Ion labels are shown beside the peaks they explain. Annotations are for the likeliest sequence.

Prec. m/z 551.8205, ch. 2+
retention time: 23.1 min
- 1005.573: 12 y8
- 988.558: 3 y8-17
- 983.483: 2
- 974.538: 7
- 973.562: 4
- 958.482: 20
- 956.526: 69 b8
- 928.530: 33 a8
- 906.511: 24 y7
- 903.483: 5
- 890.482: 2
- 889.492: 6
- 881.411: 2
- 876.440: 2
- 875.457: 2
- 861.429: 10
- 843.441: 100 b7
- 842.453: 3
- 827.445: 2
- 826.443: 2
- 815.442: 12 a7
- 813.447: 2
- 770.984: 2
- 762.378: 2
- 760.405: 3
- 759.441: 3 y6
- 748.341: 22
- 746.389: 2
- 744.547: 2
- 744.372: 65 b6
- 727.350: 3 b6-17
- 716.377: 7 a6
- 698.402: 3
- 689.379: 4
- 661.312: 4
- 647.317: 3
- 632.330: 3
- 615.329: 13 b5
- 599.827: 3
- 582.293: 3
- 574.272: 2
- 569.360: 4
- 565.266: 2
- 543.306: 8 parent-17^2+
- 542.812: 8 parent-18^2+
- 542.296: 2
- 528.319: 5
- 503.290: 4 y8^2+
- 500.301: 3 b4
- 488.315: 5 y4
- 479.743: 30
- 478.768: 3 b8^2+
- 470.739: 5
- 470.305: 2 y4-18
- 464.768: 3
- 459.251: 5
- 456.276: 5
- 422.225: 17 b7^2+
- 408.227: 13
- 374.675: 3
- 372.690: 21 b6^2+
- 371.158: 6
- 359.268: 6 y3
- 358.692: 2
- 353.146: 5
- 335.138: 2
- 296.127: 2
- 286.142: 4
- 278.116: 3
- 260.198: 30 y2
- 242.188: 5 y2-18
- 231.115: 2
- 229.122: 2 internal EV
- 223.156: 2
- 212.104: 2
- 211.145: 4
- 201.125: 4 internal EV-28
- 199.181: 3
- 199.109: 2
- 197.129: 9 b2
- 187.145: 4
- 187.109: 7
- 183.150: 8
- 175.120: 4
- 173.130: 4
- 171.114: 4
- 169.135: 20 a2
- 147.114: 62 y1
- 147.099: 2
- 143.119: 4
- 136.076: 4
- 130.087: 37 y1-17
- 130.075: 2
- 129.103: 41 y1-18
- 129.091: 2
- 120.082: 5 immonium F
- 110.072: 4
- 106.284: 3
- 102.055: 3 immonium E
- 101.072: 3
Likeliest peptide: PVFRDEVLK, probability 0.99
Modifications: none; Chemical formula: C51H83N13O14; Calculated monoisotopic mass: 1101.6182 Da; Backbone bonds with an ion: 8 of 8; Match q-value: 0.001; Protein match: Sulfite reductase (NADPH) (DEACI_4027, A0A8S0WRB9); Protein's organism: Acididesulfobacillus acetoxydans; Order not shown by the fragments: none

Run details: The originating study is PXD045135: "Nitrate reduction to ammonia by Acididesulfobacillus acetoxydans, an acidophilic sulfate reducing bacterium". Species of origin: Acididesulfobacillus acetoxydans. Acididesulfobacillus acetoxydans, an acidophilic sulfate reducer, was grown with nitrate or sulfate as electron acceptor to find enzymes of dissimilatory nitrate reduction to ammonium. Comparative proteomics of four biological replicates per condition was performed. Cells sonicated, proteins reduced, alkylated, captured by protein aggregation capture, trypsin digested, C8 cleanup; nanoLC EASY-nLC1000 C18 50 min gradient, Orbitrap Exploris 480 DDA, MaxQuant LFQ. Sample conditions: strain: DSM 29876; material: cells; medium: anoxic basal medium with glycerol and yeast extract; time: mid-exponential phase; treatment: nitrate as electron acceptor (20 mM nitrate). The protease here was trypsin. Spectra were recorded on Orbitrap Exploris 480 using HCD fragmentation.